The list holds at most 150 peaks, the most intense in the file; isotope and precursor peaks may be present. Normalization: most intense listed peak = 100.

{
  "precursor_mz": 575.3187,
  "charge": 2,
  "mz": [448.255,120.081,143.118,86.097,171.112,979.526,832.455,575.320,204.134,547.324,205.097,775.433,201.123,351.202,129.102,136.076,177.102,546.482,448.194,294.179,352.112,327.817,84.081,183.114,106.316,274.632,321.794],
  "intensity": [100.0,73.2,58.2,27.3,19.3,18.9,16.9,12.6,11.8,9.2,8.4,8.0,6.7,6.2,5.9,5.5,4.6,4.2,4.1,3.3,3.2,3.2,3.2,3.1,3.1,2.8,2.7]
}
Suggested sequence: AVFGN[Deamidated]LVPFGK
Match confidence: 95%
Modified residues: deamidation on N5
Monoisotopic mass: 1148.6230 Da
Mass error: -0.1 ppm
Residues the ladder does not order: A1-V2, N5-L6, G10-K11
Fragment ions:
immonium K-NH3	84.081
immonium L/I	86.097
immonium F	120.081
y1-H2O	129.102
a2	143.118
b2	171.112
internal FG-CO	177.102
y2	204.134
internal FG	205.097
y3	351.202
y4	448.255
y5	547.324
precursor++	575.320
y7	775.433
y8	832.455
y9	979.526

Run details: Sample origin: Flavobacterium johnsoniae. Sample details: strain: CJ1827 (streptomycin-resistant derivative of ATCC 17061); material: cell lysate; medium: Casitone Yeast Extract (CYE); extract: anti-GFP co-immunoprecipitation after DSSO cross-linking. The enzyme used for digestion was trypsin. The measurements were made on Q Exactive Plus. Multiply charged fragments may be listed at their singly charged m/z, since the data were charge-deconvoluted.